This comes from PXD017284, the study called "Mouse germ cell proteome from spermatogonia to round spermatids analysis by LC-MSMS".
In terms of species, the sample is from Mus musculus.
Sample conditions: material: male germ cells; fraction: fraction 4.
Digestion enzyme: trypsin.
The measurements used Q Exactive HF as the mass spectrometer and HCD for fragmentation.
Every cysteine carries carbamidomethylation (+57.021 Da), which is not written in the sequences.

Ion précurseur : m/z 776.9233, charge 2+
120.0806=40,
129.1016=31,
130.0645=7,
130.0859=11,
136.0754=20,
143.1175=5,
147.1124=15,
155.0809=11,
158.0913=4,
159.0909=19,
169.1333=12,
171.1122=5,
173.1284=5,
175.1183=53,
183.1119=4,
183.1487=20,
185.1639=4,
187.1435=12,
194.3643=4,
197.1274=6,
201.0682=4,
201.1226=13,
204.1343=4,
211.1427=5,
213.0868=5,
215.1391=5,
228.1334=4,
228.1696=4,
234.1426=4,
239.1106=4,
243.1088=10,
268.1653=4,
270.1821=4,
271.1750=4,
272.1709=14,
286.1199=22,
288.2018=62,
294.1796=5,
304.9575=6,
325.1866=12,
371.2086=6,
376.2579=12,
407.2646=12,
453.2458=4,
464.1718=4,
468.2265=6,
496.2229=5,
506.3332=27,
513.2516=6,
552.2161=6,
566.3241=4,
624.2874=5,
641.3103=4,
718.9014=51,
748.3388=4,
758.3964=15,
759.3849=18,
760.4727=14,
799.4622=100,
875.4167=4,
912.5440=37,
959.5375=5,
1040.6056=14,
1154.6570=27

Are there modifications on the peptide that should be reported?
Negative.

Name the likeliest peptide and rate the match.
  MGPLNQLPVVTDIR	99%

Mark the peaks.
ion	m/z
y1-NH3	158.09
y1	175.12
internal GPL	268.17
y2-NH3	271.18
b3	286.12
y2	288.20
internal PLN	325.19
internal PLNQ	453.25
b5-NH3	496.22
b5	513.25
internal PLNQL	566.32
b6-NH3	624.29
b6	641.31
y7	799.46
y8	912.54
y9	1040.61
y10	1154.66